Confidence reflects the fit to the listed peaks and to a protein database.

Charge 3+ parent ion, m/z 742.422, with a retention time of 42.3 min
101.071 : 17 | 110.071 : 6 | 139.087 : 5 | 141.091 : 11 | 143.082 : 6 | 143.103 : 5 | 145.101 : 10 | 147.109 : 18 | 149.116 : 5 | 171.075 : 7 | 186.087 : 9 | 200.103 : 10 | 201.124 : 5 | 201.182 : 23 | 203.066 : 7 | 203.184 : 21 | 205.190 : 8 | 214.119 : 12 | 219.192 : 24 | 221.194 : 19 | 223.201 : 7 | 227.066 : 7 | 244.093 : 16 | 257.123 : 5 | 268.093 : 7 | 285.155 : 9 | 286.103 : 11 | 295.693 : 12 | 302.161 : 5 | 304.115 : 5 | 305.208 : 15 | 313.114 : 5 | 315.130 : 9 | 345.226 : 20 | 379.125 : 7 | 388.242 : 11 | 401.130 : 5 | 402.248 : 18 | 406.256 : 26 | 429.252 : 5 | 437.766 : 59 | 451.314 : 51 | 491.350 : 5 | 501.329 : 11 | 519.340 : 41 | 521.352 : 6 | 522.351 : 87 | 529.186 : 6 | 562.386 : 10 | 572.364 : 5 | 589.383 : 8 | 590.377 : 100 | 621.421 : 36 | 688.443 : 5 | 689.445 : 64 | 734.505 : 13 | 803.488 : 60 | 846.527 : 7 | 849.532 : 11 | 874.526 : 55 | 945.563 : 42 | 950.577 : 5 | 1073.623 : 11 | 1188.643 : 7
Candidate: [iTRAQ8plex]-TLAVNAAQDSTDLVAK[iTRAQ8plex] (very high, 99%)
Modifications: an iTRAQ 8-plex tag on the N-terminus and an iTRAQ 8-plex tag on K16
Specificity: one end was not made by the enzyme
Residues whose order the peaks leave open: none
Ion assignments:
- imm(Q), 101.071
- int AA, 143.082
- int NA, 186.087
- int AQ, 200.103
- int DS, 203.066
- int VN, 214.119
- int QD, 244.093
- int NAA, 257.123
- int AVN, 285.155
- int DST-18, 286.103
- int DST, 304.115
- tag ion, 305.208
- int AQD, 315.130
- b1, 406.256
- y1, 451.314
- a2, 491.350
- b2-18, 501.329
- b2, 519.340
- y2, 522.351
- a3, 562.386
- b3-18, 572.364
- b3, 590.377
- y3, 621.421
- b4, 689.445
- y4, 734.505
- b5, 803.488
- a6, 846.527
- y5, 849.532
- b6, 874.526
- b7, 945.563
- y6, 950.577
- b8, 1073.623
- b9, 1188.643

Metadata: The biological source of the sample is Capra hircus. Protease used: trypsin. Acquisition instrument: Q Exactive HF.